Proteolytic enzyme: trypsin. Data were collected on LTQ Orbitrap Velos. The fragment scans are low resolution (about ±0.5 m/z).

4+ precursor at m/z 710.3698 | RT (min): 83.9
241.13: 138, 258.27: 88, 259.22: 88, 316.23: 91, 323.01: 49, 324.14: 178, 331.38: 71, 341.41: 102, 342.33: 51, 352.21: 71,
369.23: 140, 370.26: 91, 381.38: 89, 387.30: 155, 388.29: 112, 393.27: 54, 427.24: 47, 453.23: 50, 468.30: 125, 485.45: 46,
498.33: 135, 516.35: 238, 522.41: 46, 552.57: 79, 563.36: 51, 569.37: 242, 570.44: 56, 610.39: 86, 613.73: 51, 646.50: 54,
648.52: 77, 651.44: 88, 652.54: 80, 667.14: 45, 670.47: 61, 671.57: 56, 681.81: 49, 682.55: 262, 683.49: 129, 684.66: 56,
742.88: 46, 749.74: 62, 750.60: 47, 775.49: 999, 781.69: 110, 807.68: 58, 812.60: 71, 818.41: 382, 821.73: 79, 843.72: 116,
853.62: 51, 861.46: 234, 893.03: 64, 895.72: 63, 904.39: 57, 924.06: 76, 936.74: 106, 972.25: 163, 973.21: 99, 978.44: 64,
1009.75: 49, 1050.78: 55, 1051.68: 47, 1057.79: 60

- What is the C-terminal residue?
  R, arginine.

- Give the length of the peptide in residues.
  26 residues long.

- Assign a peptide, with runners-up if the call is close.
  1. AGEEEPLAVAWSTNRFADLVLTHVGR [0.99]

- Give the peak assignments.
  * 258.27 = b3
* 331.38 = y3
* 369.23 = b4-18
* 387.30 = b4
* 468.30 = y4
* 498.33 = b5-18
* 516.35 = b5
* 569.37 = y5
* 570.44 = y5 isotope
* 682.55 = y6
* 683.49 = y6 isotope
* 749.74 = y13^2
* 775.49 = y21^3
* 781.69 = y7
* 818.41 = y22^3
* 843.72 = y15^2
* 861.46 = y23^3
* 936.74 = y16^2
* 972.25 = y17^2
* 1009.75 = y9